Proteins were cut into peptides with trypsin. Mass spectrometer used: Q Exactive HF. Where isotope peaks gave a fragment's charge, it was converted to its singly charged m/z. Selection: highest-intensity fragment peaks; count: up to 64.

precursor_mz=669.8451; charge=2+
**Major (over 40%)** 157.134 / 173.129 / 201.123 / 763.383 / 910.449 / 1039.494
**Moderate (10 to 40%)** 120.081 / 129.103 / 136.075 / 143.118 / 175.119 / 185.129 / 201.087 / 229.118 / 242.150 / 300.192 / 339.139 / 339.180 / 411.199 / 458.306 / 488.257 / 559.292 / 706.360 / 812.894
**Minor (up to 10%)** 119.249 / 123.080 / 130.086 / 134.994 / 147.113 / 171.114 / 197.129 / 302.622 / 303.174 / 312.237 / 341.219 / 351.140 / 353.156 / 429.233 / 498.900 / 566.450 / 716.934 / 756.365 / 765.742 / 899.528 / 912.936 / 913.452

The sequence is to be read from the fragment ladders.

Precursor at m/z 669.8451 and 2+, hence neutral mass 1337.676 Da.

y ladder as read from the C-terminus, with water plus a proton (19.018) as the base:
y1 175.119: +156.101 = R
y2 303.174: +128.055 = Q
y4 488.257: +185.083 = maybe A + N, or G + Q; order not shown
y5 559.292: +71.035 = A
y6 706.360: +147.068 = F
y7 763.383: +57.023 = G
y8 910.449: +147.066 = F
y9 1039.494: +129.045 = E
From the last y ion to the whole peptide (MH+): 299.19 = a gap (residues unknown)

Here is the b series, read from the N-terminus and starting from a proton (1.007):
b2 201.123: +200.116 = maybe L/I + S, or T + V; order not shown
b3 300.192: +99.069 = V
b4 429.233: +129.041 = E

That gives {200.116}VEFGFA{185.083}QR; these steps do not settle the rest.

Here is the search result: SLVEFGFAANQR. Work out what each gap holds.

SL weighs 200.116, for the gap of 200.116.
AN weighs 185.080, for the gap of 185.083.
Total: 1337.673 Da calculated, 1337.676 Da from the precursor.

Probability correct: 0.99
Peak assignments: 175.12 (y1); 303.17 (y2); 488.26 (y4); 559.29 (y5); 706.36 (y6); 763.38 (y7); 910.45 (y8); 1039.49 (y9); 201.12 (b2); 300.19 (b3); 429.23 (b4); 173.13 (a2); 229.12 (internal VE); 120.08 (Imm-F)